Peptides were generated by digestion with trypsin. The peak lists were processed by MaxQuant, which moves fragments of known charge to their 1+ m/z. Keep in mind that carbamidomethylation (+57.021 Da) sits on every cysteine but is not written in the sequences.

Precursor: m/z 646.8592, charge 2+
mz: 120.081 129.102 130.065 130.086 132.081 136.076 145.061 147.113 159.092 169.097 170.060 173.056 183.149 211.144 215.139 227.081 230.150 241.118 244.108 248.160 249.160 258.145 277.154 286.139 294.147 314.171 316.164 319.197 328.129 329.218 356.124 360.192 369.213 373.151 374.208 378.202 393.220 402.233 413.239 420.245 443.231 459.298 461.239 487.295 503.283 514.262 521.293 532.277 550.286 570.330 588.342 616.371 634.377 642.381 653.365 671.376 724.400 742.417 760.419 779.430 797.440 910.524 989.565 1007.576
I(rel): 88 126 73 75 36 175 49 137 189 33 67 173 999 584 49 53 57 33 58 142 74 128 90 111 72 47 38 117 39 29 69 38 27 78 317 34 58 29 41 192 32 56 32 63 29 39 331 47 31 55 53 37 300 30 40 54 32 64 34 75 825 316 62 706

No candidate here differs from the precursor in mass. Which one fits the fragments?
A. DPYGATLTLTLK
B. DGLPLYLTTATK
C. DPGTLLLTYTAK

Best fit: B
Per candidate, the matched b and y ions number 1 for A, 11 for B and 2 for C.

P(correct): 0.99
Fragment annotation:
y_1-H2O	129.102
y_1-NH3	130.086
Y immonium	136.076
a_2	145.061
y_1	147.113
b_2	173.056
LP-CO internal	183.149
LP internal	211.144
LT internal	215.139
y_2-H2O	230.150
y_2	248.160
LY-CO internal	249.160
a_3	258.145
LY internal	277.154
b_3	286.139
y_3	319.197
YLT-H2O internal	360.192
PLY internal	374.208
YLT internal	378.202
y_4-H2O	402.233
y_4	420.245
LPLY internal	487.295
y_5-H2O	503.283
y_5	521.293
PLYLT internal	588.342
y_6-H2O	616.371
y_6	634.377
y_7-H2O	779.430
y_7	797.440
y_8	910.524
y_9-H2O	989.565
y_9	1007.576